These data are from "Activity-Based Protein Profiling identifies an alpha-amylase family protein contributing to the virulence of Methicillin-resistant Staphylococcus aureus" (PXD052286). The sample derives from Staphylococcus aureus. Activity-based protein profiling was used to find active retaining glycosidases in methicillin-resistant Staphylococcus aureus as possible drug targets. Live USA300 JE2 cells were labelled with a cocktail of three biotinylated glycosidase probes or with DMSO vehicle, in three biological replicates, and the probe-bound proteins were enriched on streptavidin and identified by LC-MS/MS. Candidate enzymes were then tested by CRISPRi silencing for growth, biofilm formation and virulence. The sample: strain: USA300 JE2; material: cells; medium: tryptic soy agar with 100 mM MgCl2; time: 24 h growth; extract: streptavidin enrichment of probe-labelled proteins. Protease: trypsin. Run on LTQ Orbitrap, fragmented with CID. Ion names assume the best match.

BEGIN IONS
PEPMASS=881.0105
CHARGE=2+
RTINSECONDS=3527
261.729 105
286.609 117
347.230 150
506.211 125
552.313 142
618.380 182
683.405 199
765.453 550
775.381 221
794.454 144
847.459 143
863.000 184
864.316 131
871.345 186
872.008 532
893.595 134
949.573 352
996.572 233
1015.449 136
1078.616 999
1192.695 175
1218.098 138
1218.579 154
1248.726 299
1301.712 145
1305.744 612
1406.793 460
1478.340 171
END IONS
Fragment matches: y10+ at 1078.616, y13+ at 1305.744, y7+ at 765.453, prec-H2O++ at 872.008, y14+ at 1406.793, y9+ at 949.573, y12+ at 1248.726, b11+ at 996.572, b8+ at 683.405, y6+ at 618.380, y3+ at 347.230, b14+ at 1301.712, b7-H2O+ at 552.313
Top candidate: LLGATGGIEAIFSALSIK [99%]
Mods: none; Calculated monoisotopic mass: 1760.0084 Da; Error: -1.1 ppm; Matched intensity: 68%; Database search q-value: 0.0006; Precursor neutral mass: 1760.006 Da; Peptide ends: one end was not made by the enzyme